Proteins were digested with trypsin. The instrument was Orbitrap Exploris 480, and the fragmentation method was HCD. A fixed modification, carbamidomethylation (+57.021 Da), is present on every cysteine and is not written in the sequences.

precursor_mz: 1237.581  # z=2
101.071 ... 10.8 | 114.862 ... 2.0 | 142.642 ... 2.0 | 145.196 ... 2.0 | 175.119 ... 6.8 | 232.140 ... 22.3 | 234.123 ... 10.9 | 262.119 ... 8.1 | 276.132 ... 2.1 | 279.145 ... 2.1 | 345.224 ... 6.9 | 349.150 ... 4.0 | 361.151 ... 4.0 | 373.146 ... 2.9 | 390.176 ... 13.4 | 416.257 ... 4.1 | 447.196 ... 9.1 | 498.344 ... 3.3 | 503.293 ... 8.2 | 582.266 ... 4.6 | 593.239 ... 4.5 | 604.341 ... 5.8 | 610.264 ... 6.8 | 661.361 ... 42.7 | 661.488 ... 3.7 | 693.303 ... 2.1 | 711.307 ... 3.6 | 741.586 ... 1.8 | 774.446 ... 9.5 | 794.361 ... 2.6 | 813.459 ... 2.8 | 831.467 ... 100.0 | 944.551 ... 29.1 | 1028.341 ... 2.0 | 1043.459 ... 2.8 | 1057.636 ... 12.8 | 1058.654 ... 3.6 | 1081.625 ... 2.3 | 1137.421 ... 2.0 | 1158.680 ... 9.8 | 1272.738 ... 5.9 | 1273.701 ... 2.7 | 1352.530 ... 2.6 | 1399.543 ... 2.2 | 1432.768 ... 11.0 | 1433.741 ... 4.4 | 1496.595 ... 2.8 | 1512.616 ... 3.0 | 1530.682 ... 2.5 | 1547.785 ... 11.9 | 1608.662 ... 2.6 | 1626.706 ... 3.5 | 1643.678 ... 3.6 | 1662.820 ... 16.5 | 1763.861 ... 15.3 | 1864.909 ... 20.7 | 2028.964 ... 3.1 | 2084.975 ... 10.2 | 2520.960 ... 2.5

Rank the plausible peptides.
NFQGYTTDDCNTLIGLGTSAIGR [very high, 99%]

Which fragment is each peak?
| m/z | ion |
|---|---|
| 831.467 | y9 |
| 661.361 | y7 |
| 944.551 | y10 |
| 232.140 | y2 |
| 1864.909 | y18 |
| 1662.820 | y16 |
| 1763.861 | y17 |
| 390.176 | b3 |
| 1057.636 | y11 |
| 1547.785 | y15 |
| 1432.768 | y14 |
| 234.123 | a2 |
| 101.071 | immonium Q |
| 2084.975 | y20 |
| 1158.680 | y12 |
| 774.446 | y8 |
| 447.196 | b4 |
| 503.293 | y5 |
| 262.119 | b2 |
| 345.224 | y3 |
| 175.119 | y1 |
| 610.264 | b5 |
| 1272.738 | y13 |
| 604.341 | y6 |
| 582.266 | a5 |
| 593.239 | b5-NH3 |
| 416.257 | y4 |
| 349.150 | QGY internal |
| 711.307 | b6 |
| 1512.616 | b13-H2O |
| 373.146 | b3-NH3 |
| 813.459 | y9-H2O |
| 693.303 | b6-H2O |
| 276.132 | FQ internal |

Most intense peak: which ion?
It is y9 at m/z 831.467: the last 9 residues (GLGTSAIGR), charge 1+.